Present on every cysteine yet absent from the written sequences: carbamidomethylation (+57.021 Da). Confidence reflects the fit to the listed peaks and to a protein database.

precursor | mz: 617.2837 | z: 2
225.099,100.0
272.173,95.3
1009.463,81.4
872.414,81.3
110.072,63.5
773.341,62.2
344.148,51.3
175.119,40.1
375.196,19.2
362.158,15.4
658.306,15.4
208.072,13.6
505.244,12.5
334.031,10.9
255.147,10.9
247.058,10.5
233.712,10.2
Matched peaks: 175.119 is y1 +R, 272.173 is y2 +P, 658.306 is y5 +EQE, 773.341 is y6 +D, 872.414 is y7 +V, 1009.463 is y8 +H, 505.244 is y8^2+, 225.099 is b2 +SH, 362.158 is b3 +H, 255.147 is y2-NH3, 344.148 is b3-H2O, 110.072 is H immonium
Ranking:
1) SHHVDEQEPR (99%)
Mods: none
Elemental formula: C50H76N18O19
Precursor error: -0.5 ppm
Share of listed intensity explained: 91%
Bond coverage: 6 of 9
Taxon: Mus musculus
Neutral mass: 1232.553 Da

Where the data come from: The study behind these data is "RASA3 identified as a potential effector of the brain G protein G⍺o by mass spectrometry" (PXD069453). Sampled organism(s): Mus musculus. The sample: material: whole brain lysate immunoprecipitate; treatment: control IgG IP; extract: gel plug in-gel tryptic digest. Digestion was done with trypsin. Instrument of acquisition: Q Exactive Plus.